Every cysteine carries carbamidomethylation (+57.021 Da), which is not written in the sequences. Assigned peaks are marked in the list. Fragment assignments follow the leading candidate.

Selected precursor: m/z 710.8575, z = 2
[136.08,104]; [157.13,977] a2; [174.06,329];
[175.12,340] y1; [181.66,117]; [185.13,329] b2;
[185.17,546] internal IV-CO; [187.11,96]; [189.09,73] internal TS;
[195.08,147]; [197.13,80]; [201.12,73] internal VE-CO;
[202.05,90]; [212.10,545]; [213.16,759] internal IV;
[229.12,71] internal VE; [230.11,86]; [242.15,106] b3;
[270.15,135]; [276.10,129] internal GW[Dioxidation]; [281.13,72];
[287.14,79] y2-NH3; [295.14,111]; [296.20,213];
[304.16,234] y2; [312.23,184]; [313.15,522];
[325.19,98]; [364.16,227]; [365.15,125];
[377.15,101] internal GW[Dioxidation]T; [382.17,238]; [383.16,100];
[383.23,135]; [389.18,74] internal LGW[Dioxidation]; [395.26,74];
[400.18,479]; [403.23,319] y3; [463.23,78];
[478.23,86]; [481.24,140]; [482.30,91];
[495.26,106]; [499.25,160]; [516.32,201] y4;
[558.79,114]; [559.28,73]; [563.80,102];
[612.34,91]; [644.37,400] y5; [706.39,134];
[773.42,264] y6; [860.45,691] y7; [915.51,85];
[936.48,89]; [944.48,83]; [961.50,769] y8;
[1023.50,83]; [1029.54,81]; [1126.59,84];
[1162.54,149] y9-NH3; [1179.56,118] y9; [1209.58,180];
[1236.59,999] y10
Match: ALGW[Dioxidation]TSEQIVER
Estimated probability: 90%
Mods: dioxidation on W4 | Error: +0.7 ppm | Intensity explained: 56% | Bonds covered: 10 of 11 | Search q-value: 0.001 | Protein match: DNA-directed RNA polymerase subunit beta (rpoB, P9WGY9) | Position in protein: 240-251 | Precursor neutral mass: 1419.700 Da | Residues the ladder does not order: A1-L2

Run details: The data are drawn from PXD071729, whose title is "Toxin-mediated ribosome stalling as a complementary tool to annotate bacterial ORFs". This sample is of Mycobacterium tuberculosis H37Rv origin. Digestion of the proteins employed trypsin. The data come from Orbitrap Eclipse.